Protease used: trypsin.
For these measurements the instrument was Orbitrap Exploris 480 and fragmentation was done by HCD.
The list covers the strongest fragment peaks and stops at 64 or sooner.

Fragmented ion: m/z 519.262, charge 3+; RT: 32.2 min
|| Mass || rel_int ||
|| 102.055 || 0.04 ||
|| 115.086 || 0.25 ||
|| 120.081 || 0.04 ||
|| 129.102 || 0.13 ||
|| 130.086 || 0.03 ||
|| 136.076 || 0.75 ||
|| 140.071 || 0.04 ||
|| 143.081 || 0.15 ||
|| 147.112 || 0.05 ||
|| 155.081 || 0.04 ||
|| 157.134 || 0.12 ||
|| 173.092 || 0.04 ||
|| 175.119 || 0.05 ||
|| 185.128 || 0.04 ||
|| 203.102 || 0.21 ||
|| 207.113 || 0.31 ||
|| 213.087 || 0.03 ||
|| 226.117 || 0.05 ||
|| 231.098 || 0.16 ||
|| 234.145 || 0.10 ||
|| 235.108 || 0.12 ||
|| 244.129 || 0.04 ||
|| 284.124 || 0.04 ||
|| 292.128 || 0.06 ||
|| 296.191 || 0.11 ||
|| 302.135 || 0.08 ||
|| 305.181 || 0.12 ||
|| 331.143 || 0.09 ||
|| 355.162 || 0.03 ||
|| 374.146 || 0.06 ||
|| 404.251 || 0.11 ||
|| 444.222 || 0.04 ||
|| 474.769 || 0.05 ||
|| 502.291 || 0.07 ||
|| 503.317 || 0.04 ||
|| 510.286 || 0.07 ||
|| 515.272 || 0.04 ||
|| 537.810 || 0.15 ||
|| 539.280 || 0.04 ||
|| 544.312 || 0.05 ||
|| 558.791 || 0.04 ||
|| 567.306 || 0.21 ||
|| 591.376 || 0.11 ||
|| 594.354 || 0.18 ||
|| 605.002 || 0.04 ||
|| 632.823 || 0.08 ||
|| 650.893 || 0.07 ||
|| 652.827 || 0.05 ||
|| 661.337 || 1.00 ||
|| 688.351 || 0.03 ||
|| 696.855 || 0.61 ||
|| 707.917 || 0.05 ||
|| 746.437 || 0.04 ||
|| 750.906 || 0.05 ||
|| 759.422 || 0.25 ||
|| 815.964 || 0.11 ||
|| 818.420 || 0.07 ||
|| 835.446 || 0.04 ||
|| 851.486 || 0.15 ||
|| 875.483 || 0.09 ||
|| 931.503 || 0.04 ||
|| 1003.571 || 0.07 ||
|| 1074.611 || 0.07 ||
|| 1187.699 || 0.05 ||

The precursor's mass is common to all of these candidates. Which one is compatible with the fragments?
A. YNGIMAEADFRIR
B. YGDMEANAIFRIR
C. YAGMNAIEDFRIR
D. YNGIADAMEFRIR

Final answer: C, YAGMNAIEDFRIR.

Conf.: 0.99
Peak annotations: imm. E 102.055, imm. F 120.081, imm. Y 136.076, internal AI-CO 157.134, y1 175.119, internal AI 185.128, a2 207.113, b2 235.108, b3 292.128, y4++ 296.191, internal AGMN 374.146, y7++ 474.769, y8++ 510.286, y9-NH3++ 558.791, y9++ 567.306, y4 591.376, y10++ 632.823, y11-NH3++ 652.827, y11++ 661.337, y12-NH3++ 688.351, y12++ 696.855, y6-NH3 818.420, y6 835.446, y7-NH3 931.503
Further peaks fit a co-eluting peptide: AATEALCNLLAKEDKVVASK (4+, m/z 519.29): b2 143.081, y1 147.112, y2 234.145, b3 244.129, y3 305.181, y4 404.251, y5 503.317, y7 746.437, y8 875.483, y10 1074.611, y11 1187.699